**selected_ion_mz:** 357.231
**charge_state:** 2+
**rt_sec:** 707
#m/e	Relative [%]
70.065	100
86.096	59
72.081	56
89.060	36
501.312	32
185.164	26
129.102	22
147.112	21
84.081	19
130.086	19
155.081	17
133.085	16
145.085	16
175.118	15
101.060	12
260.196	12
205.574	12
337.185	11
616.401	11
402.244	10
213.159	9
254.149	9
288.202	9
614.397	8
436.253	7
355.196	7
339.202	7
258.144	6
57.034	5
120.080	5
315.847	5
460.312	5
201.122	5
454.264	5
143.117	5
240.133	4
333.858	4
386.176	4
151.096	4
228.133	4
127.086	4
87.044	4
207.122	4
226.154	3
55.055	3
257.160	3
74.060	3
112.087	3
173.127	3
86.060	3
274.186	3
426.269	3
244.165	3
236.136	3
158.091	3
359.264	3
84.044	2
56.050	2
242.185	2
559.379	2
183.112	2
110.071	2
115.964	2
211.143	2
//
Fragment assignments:
147.112: y1 +K
260.196: y2 +L
359.264: y3 +V
460.312: y4 +T
559.379: y5 +V
616.401: y6 +G
155.081: b2 +PG
254.149: b3 +V
355.196: b4 +T
454.264: b5 +V
129.102: y1-H2O
130.086: y1-NH3
242.185: y2-H2O
236.136: b3-H2O
337.185: b4-H2O
436.253: b5-H2O
127.086: a2
226.154: a3
426.269: a5
173.127: VT-CO internal
183.112: VT-H2O internal
185.164: VL-CO internal
201.122: VT internal
213.159: VL internal
240.133: GVT-H2O internal
258.144: GVT internal
70.065: imm P
72.081: imm V
74.060: imm T
84.081: imm K-NH3
86.096: imm L/I
Ranking:
1. PGVTVLK - high
Explained intensity: 65% | Cleavages seen: 6 of 6 | Source protein: Myosin-binding protein C, cardiac-type (Mybpc3, Q3UIK0) | Residues: 2-8 | Observed mass: 712.447 Da | Residues whose order the peaks leave open: none

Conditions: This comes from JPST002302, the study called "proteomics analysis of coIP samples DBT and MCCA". Derived from Mus musculus. Sample details: treatment: anti-DBT antibody pull-down. Peptides were produced with trypsin as the protease. MS/MS on Q Exactive, fragmentation by HCD.